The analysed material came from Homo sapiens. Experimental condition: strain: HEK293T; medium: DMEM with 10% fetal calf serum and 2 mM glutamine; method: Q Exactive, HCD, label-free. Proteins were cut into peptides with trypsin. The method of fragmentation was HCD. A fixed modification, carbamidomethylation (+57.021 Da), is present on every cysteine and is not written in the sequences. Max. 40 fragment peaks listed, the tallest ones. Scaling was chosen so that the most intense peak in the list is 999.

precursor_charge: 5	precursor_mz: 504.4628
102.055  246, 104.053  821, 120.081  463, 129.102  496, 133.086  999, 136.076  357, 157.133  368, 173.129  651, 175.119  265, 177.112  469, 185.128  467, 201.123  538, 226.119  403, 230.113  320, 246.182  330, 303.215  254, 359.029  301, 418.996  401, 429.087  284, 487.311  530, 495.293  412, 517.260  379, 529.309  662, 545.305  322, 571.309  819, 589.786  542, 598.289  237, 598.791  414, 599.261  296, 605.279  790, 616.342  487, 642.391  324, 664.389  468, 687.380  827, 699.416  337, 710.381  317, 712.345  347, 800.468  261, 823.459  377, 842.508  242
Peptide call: KIEEAMDGSETPQLFTVLPEKR
Certainty: 0.90
Could also be: -
Modifications: none | Chemical formula: C110H180N28O37S | Backbone bonds with an ion: 8 of 21 | From protein: Splicing factor 3B subunit 2 (SF3B2, Q13435) | Organism: Homo sapiens | Neutral mass: 2517.278 Da | Order not fixed by the main ion series: K1-A5, M6-T11, P12-L14, T16-V17, P19-E20
Annotation:
102.055  246 immonium E, 104.053  821 immonium M, 120.081  463 immonium F, 129.102  496 n/a, 133.086  999 n/a, 136.076  357 n/a, 157.133  368 n/a, 173.129  651 n/a, 175.119  265 y1, 177.112  469 b3-H2O^2, 185.128  467 n/a, 201.123  538 n/a, 226.119  403 n/a, 230.113  320 n/a, 246.182  330 n/a, 303.215  254 y2, 359.029  301 n/a, 418.996  401 n/a, 429.087  284 n/a, 487.311  530 n/a, 495.293  412 y8^2, 517.260  379 n/a, 529.309  662 y4, 545.305  322 n/a, 571.309  819 b5, 589.786  542 n/a, 598.289  237 n/a, 598.791  414 n/a, 599.261  296 n/a, 605.279  790 n/a, 616.342  487 n/a, 642.391  324 y5, 664.389  468 y11^2, 687.380  827 n/a, 699.416  337 n/a, 710.381  317 n/a, 712.345  347 n/a, 800.468  261 n/a, 823.459  377 n/a, 842.508  242 y7